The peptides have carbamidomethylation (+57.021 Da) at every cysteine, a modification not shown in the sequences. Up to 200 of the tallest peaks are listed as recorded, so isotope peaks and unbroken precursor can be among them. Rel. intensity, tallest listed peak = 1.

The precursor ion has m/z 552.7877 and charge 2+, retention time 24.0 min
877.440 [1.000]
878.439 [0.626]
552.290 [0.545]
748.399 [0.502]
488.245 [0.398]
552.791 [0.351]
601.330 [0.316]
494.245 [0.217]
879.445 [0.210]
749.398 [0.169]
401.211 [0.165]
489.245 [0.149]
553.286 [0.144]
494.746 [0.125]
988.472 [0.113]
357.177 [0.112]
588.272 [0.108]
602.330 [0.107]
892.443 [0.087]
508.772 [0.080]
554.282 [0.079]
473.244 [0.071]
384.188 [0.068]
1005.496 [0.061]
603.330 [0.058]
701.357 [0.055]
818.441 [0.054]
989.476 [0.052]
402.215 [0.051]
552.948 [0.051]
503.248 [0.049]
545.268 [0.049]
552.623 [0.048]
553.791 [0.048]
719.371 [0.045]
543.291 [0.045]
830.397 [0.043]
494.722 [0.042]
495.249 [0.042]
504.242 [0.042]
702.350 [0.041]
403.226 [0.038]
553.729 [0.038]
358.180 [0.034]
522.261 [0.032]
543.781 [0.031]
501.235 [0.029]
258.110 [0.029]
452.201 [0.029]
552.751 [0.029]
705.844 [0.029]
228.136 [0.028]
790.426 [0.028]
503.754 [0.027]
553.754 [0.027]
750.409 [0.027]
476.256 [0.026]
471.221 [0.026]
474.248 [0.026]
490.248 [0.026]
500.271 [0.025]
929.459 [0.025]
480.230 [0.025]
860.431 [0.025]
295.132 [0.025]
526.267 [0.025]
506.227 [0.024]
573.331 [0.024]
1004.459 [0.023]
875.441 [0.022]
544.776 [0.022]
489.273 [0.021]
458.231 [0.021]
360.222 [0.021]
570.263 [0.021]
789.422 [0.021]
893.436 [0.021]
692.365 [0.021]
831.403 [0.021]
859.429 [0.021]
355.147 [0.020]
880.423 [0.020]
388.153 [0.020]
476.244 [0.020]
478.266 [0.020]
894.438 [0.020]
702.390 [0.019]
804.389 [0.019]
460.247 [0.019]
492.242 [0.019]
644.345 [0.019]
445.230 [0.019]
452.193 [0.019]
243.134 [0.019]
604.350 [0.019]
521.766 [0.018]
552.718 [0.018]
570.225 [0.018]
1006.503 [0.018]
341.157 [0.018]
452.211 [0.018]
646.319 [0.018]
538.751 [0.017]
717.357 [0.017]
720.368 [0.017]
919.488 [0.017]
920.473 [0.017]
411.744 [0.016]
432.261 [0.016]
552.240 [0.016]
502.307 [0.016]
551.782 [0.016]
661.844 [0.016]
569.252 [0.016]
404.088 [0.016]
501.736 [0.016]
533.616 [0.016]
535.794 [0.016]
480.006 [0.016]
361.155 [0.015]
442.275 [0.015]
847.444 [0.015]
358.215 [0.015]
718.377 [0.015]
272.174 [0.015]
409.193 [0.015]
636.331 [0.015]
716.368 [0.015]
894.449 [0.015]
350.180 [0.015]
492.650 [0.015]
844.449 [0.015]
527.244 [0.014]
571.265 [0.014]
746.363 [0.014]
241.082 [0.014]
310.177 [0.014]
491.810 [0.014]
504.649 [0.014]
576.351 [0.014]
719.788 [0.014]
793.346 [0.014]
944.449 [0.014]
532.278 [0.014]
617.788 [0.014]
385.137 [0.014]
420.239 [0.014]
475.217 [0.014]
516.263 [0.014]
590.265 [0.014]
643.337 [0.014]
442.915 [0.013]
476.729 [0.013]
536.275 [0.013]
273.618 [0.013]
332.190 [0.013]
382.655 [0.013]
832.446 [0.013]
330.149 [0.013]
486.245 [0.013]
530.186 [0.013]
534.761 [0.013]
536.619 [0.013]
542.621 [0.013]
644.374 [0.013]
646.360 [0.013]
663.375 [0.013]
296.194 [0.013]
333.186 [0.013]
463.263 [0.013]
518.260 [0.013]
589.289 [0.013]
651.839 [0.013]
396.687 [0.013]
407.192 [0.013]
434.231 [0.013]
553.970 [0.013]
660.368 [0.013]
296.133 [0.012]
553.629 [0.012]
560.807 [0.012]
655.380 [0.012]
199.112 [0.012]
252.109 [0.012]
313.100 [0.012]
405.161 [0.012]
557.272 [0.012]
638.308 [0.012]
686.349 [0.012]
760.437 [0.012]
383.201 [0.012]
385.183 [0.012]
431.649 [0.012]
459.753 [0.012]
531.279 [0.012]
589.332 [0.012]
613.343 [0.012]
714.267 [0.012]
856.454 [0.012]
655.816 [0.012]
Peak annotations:
ion	m/z
y3+	401.211
y4+	488.245
y5+	601.330
y6+	748.399
y7+	877.440
y8+	1005.496
y8++	503.248
b2+	228.136
b3+	357.177
b4+	504.242
y3-H2O+	383.201
y3-NH3+	384.188
y4-NH3+	471.221
y7-H2O+	859.429
y8-NH3+	988.472
y8-H2O++	494.245
b6-H2O+	686.349
parent-H2O++	543.781
int QE	258.110
int QEFL	518.260
b3+ iso1	358.180
y3+ iso1	402.215
y4+ iso1	489.245
y4+ iso2	490.248
y8-H2O++ iso1	494.746
y8-H2O++ iso2	495.249
y8++ iso1	503.754
y5+ iso1	602.330
y5+ iso2	603.330
y6+ iso1	749.398
y7+ iso1	878.439
y7+ iso2	879.445
y8-NH3+ iso1	989.476
y8+ iso1	1006.503
Sequence: VQEFLSPER - near certain, 99%
Modifications: none
Precursor mass error: -0.2 ppm
Share of listed intensity explained: 52%
Bond coverage: 6 of 8
Order taken from the database: P7-R9

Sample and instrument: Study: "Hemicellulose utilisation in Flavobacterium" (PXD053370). The sample originates from Flavobacterium sp. F52. The sample: material: whole cells; medium: minimal A medium with glucose. Protease used: trypsin. MS used: Orbitrap Fusion.